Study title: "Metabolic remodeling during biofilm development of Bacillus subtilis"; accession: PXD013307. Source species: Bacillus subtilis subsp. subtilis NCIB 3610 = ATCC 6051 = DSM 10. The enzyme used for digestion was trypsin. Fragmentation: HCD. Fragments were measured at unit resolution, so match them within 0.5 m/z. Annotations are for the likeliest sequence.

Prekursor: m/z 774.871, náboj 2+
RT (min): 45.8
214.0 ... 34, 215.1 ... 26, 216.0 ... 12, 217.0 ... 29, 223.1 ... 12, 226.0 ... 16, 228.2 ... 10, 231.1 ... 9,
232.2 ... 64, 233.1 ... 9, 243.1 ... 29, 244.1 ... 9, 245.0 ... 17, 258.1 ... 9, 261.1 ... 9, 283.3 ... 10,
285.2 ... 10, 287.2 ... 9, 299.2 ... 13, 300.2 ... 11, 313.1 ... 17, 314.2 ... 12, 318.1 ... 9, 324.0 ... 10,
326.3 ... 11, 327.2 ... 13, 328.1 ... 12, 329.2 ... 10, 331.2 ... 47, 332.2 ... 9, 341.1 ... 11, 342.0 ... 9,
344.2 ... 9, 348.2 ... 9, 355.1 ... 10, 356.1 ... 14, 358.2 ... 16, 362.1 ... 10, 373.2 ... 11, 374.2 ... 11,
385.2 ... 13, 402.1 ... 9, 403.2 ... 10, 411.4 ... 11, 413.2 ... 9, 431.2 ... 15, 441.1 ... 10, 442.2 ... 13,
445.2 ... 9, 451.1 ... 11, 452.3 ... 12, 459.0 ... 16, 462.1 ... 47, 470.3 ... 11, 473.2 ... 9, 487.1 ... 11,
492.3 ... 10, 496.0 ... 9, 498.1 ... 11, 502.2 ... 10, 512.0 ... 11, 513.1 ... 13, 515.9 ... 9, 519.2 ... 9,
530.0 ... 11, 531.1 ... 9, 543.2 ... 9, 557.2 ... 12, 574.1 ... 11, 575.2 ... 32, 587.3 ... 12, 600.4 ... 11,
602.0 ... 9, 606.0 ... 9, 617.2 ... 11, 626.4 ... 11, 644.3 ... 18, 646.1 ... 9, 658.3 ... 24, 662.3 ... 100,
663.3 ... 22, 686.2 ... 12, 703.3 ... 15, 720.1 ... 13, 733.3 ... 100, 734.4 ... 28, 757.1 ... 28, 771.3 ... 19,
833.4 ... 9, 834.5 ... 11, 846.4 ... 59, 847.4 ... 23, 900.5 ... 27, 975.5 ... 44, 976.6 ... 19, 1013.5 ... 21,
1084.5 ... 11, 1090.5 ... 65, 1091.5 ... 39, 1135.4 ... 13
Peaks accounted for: 232.2 = y2 +GR, 331.2 = y3 +V, 462.1 = y4 +M, 575.2 = y5 +L, 662.3 = y6 +S, 733.3 = y7 +A, 846.4 = y8 +L, 975.5 = y9 +E, 1090.5 = y10 +D, 217.0 = b2 +DT, 574.1 = b5 +NQD, 703.3 = b6 +E, 214.0 = y2-H2O, 445.2 = y4-NH3, 441.1 = b4-H2O, 442.2 = b4-NH3, 557.2 = b5-NH3, 686.2 = b6-NH3, 313.1 = y3-H2O or b3-H2O, 663.3 = y6 isotope, 734.4 = y7 isotope, 847.4 = y8 isotope, 976.6 = y9 isotope, 1091.5 = y10 isotope
Likeliest peptide: DTNQDELASLMVGR
Match confidence: high, 99%
PTMs: none
Theoretical neutral mass: 1547.7250 Da
Intensity explained: 48%
Bond coverage: 10 of 13
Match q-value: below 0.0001
Protein: Guanosine import ATP-binding protein NupO (nupO, O05253)
Residues: 226-239
Taxon: Bacillus subtilis
Measured neutral mass: 1547.727 Da